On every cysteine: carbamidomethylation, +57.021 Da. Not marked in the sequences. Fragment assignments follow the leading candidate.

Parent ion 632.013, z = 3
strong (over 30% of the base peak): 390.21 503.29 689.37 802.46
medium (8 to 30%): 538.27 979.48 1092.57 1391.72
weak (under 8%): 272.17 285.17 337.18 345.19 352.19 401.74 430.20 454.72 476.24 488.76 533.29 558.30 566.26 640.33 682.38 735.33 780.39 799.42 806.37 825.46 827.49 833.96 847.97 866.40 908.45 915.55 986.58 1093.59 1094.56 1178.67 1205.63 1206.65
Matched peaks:
| m/z | ion |
|---|---|
| 390.21 | y3 +SQR |
| 503.29 | y4 +L |
| 689.37 | y5 +W |
| 345.19 | y5^2 |
| 802.46 | y6 +I |
| 915.55 | y7 +L |
| 986.58 | y8 +A |
| 566.26 | b5 |
| 780.39 | b7 +IT |
| 908.45 | b8 +Q |
| 454.72 | b8^2 |
| 979.48 | b9 +A |
| 1092.57 | b10 +L |
| 1205.63 | b11 +I |
| 1391.72 | b12 +W |
| 285.17 | y2-H2O |
| 538.27 | b10-NH3^2 |
Call: IDEAHITQALIWLSQR
How sure: confident, 99%
Runners-up: nothing close
Mods: none
Formula: C85H136N24O25
Calculated mass: 1893.0108 Da
Matched intensity: 79%
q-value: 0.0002
Protein: Alpha-2-macroglobulin (A2M, P01023)
Taxon: Homo sapiens
Measured neutral mass: 1893.017 Da

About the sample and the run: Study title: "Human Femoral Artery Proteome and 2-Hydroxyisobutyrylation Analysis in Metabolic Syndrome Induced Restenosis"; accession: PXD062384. Sampled organism(s): Homo sapiens. The protease used was trypsin. Spectra from timsTOF Pro. Peaks come from MaxQuant's processed lists, in which most multiply charged fragments are given as 1+.